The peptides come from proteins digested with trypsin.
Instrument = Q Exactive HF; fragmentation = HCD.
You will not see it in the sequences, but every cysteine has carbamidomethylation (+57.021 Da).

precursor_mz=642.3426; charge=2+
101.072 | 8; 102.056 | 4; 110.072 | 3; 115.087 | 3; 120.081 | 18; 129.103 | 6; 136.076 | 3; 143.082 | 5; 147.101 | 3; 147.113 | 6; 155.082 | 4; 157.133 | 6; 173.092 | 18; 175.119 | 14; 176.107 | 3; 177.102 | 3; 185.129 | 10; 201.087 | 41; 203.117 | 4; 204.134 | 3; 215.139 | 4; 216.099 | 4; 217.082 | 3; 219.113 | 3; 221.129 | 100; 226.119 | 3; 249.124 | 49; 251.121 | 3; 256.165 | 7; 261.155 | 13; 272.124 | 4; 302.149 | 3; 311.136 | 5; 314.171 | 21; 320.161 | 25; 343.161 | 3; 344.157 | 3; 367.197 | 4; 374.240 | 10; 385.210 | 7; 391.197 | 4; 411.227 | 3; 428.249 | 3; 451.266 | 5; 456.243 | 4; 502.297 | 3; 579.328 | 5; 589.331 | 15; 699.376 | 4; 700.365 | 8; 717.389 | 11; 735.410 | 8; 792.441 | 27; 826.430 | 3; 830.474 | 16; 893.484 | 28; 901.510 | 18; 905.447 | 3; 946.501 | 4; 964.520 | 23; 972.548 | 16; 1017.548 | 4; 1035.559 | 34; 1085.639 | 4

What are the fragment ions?
175.12 -> y(1) +R, 451.27 -> y(3) +YL, 579.33 -> y(4) +Q, 735.41 -> y(6) +GV, 792.44 -> y(7) +G, 893.48 -> y(8) +T, 964.52 -> y(9) +A, 1035.56 -> y(10) +A, 249.12 -> b(2) +TF, 320.16 -> b(3) +A, 391.20 -> b(4) +A, 1017.55 -> y(10)-H2O, 302.15 -> b(3)-H2O, 221.13 -> a(2), 115.09 -> int. AA-CO, 143.08 -> int. AA, 155.08 -> int. AT-H2O, 173.09 -> int. AT, 216.10 -> int. TGG, 219.11 -> int. FA, 101.07 -> Q immonium, 120.08 -> F immonium, 136.08 -> Y immonium

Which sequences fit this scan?
TFAATGGVQYLR (0.99)

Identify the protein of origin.
Nephrocystin 3-like N-terminal domain-containing protein (CHLRE_01g039500v5, A0A2K3E799), residues 532 to 543.

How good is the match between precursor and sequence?
The m/z calculates to 642.3408, so the error is +2.9 ppm.

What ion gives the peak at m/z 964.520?
At m/z 964.520: y(9), corresponding to the last 9 residues (ATGGVQYLR), charge 1+.

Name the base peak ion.
That's a(2) at m/z 221.129, in other words the first 2 residues (TF), charge 1+, minus CO.